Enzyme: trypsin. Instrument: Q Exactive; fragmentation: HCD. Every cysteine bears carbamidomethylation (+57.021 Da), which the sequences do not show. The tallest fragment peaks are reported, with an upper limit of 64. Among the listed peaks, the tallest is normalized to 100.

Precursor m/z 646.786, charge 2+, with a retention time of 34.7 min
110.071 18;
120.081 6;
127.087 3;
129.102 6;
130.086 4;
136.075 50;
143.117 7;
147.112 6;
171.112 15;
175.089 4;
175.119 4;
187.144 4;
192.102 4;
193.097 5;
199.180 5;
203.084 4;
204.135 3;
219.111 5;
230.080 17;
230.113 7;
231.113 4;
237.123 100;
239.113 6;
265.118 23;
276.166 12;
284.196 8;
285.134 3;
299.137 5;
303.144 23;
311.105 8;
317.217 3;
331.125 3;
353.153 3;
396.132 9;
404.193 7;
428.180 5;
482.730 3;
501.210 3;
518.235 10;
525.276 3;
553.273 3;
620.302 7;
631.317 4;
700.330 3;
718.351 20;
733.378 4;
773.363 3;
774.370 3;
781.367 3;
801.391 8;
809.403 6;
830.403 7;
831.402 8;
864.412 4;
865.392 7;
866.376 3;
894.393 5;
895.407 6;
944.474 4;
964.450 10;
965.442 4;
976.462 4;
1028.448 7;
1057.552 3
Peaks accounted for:
- 303.144: y2
- 404.193: y3
- 518.235: y4
- 631.317: y5
- 718.351: y6
- 865.392: y7
- 1028.448: y8
- 265.118: b2
- 428.180: b3
- 285.134: y2-H2O
- 501.210: y4-NH3
- 801.391: y7-CH4SO
- 964.450: y8-CH4SO
- 237.123: a2
- 239.113: TH internal
- 311.105: YM(ox) internal
- 353.153: NTH internal
- 110.071: imm H
- 120.081: imm F
- 136.075: imm Y
Call: TYYM(ox)SINTHF (0.99)
Molecular formula: C59H81N13O18S
Calculated monoisotopic mass: 1291.5543 Da
Bonds covered: 7 of 9
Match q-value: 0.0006
Neutral mass: 1291.557 Da